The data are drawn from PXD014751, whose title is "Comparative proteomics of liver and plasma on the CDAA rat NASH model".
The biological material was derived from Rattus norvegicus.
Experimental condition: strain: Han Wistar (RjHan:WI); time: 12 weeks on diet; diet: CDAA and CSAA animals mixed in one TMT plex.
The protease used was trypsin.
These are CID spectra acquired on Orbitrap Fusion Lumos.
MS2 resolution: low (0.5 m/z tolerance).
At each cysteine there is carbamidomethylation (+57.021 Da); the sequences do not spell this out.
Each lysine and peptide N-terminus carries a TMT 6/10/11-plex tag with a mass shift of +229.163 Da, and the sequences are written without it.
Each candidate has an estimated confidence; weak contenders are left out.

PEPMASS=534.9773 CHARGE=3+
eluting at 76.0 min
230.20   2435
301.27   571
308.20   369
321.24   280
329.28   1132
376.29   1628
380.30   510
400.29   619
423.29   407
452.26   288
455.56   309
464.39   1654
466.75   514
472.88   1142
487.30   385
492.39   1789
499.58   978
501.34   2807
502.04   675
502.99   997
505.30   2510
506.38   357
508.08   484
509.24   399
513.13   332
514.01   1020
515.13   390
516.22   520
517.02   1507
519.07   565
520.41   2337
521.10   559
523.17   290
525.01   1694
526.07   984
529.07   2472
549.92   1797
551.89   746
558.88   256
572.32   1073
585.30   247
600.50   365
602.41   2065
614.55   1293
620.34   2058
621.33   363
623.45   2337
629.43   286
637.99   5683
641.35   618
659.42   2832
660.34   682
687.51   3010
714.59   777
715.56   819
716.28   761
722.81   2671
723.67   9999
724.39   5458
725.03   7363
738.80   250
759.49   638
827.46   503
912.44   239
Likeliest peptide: VATASPARDEK (confidence 0.99)
Modified residues: only the fixed ones
Monoisotopic mass: 1601.9143 Da
Precursor error: -2.6 ppm
Bond coverage: 9 of 10
Protein's organism: Rattus norvegicus
Neutral mass: 1601.910 Da
Order not fixed by the main ion series: P6-A7
Annotation:
301.27: a1+
321.24: b5-H2O++
329.28: b1+
376.29: y1+
400.29: b2+
472.88: y6++
487.30: y2-H2O+
492.39: b8++
501.34: b3+
505.30: y2+
506.38: y2+ 13C
516.22: y7++
529.07: parent-H2O+++
549.92: b9++
551.89: y8++
572.32: b4+
602.41: y9++ or y3-H2O+
614.55: b10++
620.34: y3+
621.33: y3+ 13C
637.99: y10++
641.35: b5-H2O+
659.42: b5+
660.34: b5+ 13C
827.46: b7+